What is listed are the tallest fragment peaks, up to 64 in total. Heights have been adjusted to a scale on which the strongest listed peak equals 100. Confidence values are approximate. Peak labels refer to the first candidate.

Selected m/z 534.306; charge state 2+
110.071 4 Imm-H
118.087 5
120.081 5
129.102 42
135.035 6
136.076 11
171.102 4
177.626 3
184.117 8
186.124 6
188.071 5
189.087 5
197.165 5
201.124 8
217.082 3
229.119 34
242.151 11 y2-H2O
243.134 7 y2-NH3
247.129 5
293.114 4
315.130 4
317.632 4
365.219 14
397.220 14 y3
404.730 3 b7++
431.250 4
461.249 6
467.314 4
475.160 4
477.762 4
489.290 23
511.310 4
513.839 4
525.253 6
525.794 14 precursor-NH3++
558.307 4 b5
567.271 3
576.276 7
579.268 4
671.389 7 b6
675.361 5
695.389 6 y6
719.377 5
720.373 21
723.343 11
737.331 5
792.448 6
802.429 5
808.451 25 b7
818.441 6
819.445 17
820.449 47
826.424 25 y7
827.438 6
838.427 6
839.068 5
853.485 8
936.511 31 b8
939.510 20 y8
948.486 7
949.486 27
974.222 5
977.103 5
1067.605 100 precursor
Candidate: KLMGQIHQL (prob. 0.99)
PTMs: none | Chemical formula: C47H82N14O12S | Share of listed intensity explained: 38% | Backbone bonds with an ion: 7 of 8 | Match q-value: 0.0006 | Source protein: Golgin subfamily A member 5 (GOLGA5, Q8TBA6) | Protein positions: 484-492 | Organism: Homo sapiens

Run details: Source species: Homo sapiens. Sample details: material: primary tumor tissue (colon); clinical group: colorectal adenocarcinoma; extract: HLA class I peptides (W6/32 immunoprecipitation). Digestion: none; peptides measured without protease treatment. MS/MS acquired on Orbitrap Ascend.